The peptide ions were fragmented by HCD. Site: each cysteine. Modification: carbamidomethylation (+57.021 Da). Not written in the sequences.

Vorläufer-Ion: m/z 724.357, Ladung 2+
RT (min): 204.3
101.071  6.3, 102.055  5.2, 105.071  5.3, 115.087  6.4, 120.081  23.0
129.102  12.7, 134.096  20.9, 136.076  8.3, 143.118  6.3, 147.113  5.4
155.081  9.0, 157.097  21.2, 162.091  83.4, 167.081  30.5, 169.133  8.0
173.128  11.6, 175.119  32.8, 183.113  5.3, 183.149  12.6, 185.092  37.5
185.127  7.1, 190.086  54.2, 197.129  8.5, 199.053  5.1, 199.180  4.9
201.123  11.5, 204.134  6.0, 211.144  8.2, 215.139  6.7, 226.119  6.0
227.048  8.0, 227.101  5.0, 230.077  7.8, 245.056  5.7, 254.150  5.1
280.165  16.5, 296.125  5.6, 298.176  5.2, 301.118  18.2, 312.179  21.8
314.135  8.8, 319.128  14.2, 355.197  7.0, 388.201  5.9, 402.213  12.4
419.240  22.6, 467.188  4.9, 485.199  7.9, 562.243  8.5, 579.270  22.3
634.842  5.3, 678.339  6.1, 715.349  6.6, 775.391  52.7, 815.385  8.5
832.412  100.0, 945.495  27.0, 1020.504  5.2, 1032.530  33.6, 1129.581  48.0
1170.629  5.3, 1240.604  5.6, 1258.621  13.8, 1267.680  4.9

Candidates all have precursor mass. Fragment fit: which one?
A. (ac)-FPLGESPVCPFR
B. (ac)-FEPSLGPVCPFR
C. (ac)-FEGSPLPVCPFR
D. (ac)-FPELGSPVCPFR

Option: B; peptide: (ac)-FEPSLGPVCPFR. Matched b and y ion counts: 8 for A, 13 for B, 10 for C and 9 for D.

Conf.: high, 99%
Marked peaks:
  175.119 y1
  419.240 y3
  579.270 y4
  678.339 y5
  775.391 y6
  388.201 y6 2+
  832.412 y7
  945.495 y8
  1032.530 y9
  1129.581 y10
  1258.621 y11
  190.086 b1
  319.128 b2
  402.213 y3-NH3
  562.243 y4-NH3
  815.385 y7-NH3
  1240.604 y11-H2O
  301.118 b2-H2O
  485.199 b4-H2O
  162.091 a1
  715.349 parent-H2O 2+
  155.081 internal GP
  157.097 internal PS-CO
  167.081 internal PS-H2O
  169.133 internal PV-CO
  173.128 internal SL-CO
  183.113 internal SL-H2O
  185.092 internal PS
  197.129 internal PV
  201.123 internal SL
  227.101 internal EP
  254.150 internal GPV
  280.165 internal PSL-H2O
  296.125 internal EPS-H2O
  298.176 internal PSL
  314.135 internal EPS
  355.197 internal PSLG
  102.055 E immonium
  120.081 F immonium